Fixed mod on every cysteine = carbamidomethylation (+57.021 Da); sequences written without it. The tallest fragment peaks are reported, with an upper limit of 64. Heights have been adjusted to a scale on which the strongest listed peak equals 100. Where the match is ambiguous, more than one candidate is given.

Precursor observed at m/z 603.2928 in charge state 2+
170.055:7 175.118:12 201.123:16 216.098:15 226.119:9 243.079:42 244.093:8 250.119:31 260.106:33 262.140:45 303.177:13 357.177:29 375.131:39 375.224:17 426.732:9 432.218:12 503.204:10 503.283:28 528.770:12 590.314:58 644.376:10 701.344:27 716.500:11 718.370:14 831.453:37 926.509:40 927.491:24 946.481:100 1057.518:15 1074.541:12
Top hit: MQDLQSQLDK
Est. probability: 99%
Modified residues: none
Calculated mass: 1204.5758 Da
Precursor mass error: -3.9 ppm
Cleavages seen: 8 of 9
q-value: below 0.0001
Taxon: Pseudomonas aeruginosa
Precursor neutral mass: 1204.571 Da
Fragment ions: y8 (946.481), y5 (590.314), y2 (262.140), b2-NH3 (243.079), b3 (375.131), y7 (831.453), b2 (260.106), internal-QDL (357.177), y4 (503.283), y6-NH3 (701.344), y3 (375.224), y9-NH3 (1057.518), internal-QS (216.098), y6 (718.370), y9-H2O++ (528.770), y9 (1074.541), internal-QD (244.093)

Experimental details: The sample comes from Pseudomonas aeruginosa PAO1. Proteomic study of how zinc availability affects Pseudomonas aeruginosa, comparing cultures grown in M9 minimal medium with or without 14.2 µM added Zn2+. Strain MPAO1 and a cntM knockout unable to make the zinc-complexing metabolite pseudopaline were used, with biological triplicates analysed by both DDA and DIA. Experimental condition: material: cells; medium: M9 minimal medium; time: 16 h (mid-log phase). Protease used: trypsin. Instrument: Q Exactive.